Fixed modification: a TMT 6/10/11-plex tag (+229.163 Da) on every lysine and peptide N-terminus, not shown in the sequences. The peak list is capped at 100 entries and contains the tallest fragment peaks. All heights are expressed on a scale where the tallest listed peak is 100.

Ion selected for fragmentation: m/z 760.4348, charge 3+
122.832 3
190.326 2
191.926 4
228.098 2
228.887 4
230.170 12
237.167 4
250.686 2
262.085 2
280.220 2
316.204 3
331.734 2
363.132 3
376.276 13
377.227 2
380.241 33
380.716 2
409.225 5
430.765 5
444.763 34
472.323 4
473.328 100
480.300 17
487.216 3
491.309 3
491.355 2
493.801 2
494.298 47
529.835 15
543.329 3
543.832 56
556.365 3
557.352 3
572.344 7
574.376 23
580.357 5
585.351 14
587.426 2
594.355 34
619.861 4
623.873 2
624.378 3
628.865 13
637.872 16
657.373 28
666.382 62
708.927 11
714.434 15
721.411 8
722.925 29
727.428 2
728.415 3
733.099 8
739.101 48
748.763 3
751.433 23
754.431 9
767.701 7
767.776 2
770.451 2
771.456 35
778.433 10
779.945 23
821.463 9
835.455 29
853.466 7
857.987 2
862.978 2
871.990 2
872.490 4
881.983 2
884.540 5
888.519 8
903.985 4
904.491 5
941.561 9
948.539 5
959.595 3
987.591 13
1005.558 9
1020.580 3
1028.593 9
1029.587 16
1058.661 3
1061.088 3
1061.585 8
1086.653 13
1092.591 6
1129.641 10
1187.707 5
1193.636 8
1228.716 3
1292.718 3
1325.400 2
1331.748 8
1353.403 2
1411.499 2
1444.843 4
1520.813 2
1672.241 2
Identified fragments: y1+ 376.28, y2+ 473.33, y2++ 237.17, y3+ 574.38, y4+ 721.41, y5+ 778.43, y6+ 835.46, y7+ 948.54, y8+ 1005.56, y9+ 1092.59, y10+ 1193.64, y11+ 1292.72, y13+ 1520.81, b1+ 587.43, b3++ 380.24, b4+ 888.52, b4++ 444.76, b5+ 987.59, b5++ 494.30, b6+ 1086.65, b6++ 543.83, b7+ 1187.71, b7++ 594.36, b8++ 637.87, b9+ 1331.75, b9++ 666.38, b10+ 1444.84, b10++ 722.93, b11++ 751.43, b12++ 779.95, b13++ 853.47, b14++ 903.99, y3-H2O+ 556.37, y3-NH3+ 557.35, y5-CH4SO+ 714.43, y5-H2O++ 380.72, y6-CH4SO+ 771.46, y6-H2O++ 409.23, y7-CH4SO+ 884.54, y8-CH4SO+ 941.56, y9-CH4SO+ 1028.59, y10-CH4SO+ 1129.64, y11-CH4SO+ 1228.72, b7-H2O++ 585.35, b8-H2O++ 628.87, b9-H2O++ 657.37, a5+ 959.60, a6+ 1058.66, precursor-CH4SO+++ 739.10, precursor-H2O+++ 754.43, int. GGM(ox) 262.09, int. GGM(ox)T 363.13, tag ion 230.17, b14++ M+1 904.49
Putative peptide: KGDEVVTSGLGGM(ox)TPK
Conf.: confident, 99%
Mods: oxidation on M13
Formula: C90[13C]12H174N21[15N]3O31S
Bond coverage: 14 of 15
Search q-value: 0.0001
Source protein: Cell shape-determining protein MreC (mreC, A0A171J9G9)
Measured neutral mass: 2278.283 Da

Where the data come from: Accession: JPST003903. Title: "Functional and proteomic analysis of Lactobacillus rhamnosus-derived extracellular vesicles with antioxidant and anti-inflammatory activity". Sample organism: Lacticaseibacillus rhamnosus. The digestion used trypsin. The technique used to fragment the peptides was HCD.